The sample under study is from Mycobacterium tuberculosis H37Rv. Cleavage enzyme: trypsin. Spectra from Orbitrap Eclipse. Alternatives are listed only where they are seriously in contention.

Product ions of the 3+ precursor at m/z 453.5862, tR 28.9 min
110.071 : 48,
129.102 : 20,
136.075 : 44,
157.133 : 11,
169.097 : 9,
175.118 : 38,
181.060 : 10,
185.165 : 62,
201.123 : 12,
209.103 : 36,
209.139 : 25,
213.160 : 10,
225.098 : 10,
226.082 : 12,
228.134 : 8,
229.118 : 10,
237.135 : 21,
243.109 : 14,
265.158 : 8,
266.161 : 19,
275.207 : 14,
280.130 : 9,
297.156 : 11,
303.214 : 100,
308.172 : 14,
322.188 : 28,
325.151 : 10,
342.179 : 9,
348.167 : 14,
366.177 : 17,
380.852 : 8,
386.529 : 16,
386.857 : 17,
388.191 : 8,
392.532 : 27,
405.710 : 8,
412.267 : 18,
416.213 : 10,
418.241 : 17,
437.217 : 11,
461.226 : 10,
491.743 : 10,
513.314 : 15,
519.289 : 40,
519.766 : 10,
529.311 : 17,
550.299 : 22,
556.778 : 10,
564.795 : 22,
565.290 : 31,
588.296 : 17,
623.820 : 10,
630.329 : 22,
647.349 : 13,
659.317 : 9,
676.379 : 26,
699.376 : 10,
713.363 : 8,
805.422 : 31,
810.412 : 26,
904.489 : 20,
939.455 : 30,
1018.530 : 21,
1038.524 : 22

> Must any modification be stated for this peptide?
No, none.

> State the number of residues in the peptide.
Its length is 11 residues.

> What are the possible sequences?
LVQNVEYTHKK
How sure: 99%

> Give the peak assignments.
Imm-H 110.071; y1-H2O 129.102; Imm-Y 136.075; a2 185.165; b2 213.160; y2 275.207; internal VQN 342.179; y3 412.267; y4 513.314; y9-H2O++ 564.795; y9-NH3++ 565.290; y5 676.379; y6 805.422; y7 904.489; y8 1018.530

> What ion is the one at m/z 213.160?
Peak at m/z 213.160, assigned b2: the first 2 residues (LV), charge 1+.